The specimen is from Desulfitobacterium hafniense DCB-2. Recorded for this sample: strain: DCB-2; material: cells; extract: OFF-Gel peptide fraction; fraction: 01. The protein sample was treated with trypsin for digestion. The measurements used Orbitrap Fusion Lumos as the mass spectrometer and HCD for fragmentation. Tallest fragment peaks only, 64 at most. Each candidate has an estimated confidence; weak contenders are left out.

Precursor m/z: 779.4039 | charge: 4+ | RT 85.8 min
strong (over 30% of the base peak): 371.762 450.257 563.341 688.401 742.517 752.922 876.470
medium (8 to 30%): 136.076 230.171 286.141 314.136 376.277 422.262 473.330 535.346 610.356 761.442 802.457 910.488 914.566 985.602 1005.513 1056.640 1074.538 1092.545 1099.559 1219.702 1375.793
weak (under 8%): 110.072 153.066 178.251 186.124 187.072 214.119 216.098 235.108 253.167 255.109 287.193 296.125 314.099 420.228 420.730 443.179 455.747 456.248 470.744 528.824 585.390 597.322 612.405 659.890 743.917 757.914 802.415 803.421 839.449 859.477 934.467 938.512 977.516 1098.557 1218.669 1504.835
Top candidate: [+229.1629]-GYIPTDESM[+15.9949]GTNVEGVYAAGDIRPK[+229.1629]
Confidence in the match: very high
Elemental formula: C130[13C]8H218N32[15N]2O45S
Calculated monoisotopic mass: 3113.5745 Da
Explained intensity: 86%
Bond coverage: 20 of 24
Neutral mass: 3113.586 Da
Residues the ladder does not order: P4-T5, G10-T11, G20-D21, I22-R23
Peak labels:
mz,ion
136.076,imm. Y
186.124,internal NV-CO
187.072,internal EG
214.119,internal NV
216.098,internal TN
230.171,whole tag
235.108,internal YA
286.141,internal VEG
287.193,b1
296.125,internal PTD-H2O
314.136,internal PTD
371.762,y4²⁺
376.277,y1
422.262,a2
443.179,internal PTDE
450.257,b2
473.330,y2
528.824,y8²⁺
535.346,a3
563.341,b3
610.356,y9²⁺
612.405,y3-NH3
659.890,y10²⁺
688.401,y11²⁺
742.517,y4
743.917,y12-H2O²⁺
752.922,y12²⁺
761.442,b5
802.457,y13²⁺
859.477,y14²⁺
876.470,b6
914.566,y6
938.512,y16²⁺
977.516,a7
985.602,y7
1005.513,b7
1056.640,y8
1074.538,b8-H2O
1092.545,b8
1219.702,y9
1375.793,y11
1504.835,y12